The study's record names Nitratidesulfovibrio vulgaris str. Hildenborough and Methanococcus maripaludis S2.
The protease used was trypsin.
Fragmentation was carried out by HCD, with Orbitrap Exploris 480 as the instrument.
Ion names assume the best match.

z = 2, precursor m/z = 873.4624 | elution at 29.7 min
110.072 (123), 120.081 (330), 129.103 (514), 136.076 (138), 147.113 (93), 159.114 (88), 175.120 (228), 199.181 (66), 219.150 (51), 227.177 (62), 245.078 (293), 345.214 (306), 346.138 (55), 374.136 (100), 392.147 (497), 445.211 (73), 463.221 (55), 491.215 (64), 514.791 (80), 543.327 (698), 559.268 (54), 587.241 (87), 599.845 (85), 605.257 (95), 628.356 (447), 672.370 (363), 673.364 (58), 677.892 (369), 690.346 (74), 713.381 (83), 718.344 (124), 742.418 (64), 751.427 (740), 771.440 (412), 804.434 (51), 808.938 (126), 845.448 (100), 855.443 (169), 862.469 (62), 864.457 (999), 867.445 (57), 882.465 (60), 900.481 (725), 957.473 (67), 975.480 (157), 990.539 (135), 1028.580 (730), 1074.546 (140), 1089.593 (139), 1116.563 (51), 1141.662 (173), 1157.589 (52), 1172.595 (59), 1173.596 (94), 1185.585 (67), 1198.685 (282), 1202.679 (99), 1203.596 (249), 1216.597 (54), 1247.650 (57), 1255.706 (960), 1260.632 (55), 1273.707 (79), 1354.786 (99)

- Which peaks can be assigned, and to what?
  864.46 (precursor-H2O^2+); 1255.71 (y12); 751.43 (y14^2+); 1028.58 (y9); 900.48 (y8); 543.33 (y5); 392.15 (b3); 628.36 (y12^2+); 771.44 (y7); 677.89 (y13^2+); 672.37 (y6); 120.08 (imm. F); 245.08 (b2); 1198.69 (y11); 1203.60 (b11); 175.12 (y1); 1141.66 (y10); 975.48 (b9); 1074.55 (b10); 808.94 (y15^2+); 718.34 (b7); 374.14 (b3-H2O); 1354.79 (y13); 605.26 (b6); 599.85 (y11^2+); 514.79 (y9^2+); 690.35 (a7); 957.47 (b9-H2O); 1185.59 (b11-H2O); 491.22 (b4); 742.42 (y14-H2O^2+); 882.47 (y8-H2O); 463.22 (a4)

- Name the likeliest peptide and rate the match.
  EDFVGGLKEVEPSALR
Estimated probability: 99%
Another precursor seems to contribute: SAEGQALVQEAGFIPTK (2+), giving 147.11 (y1); 345.21 (y3); 862.47 (y8); 1089.59 (y10); 1202.68 (y11)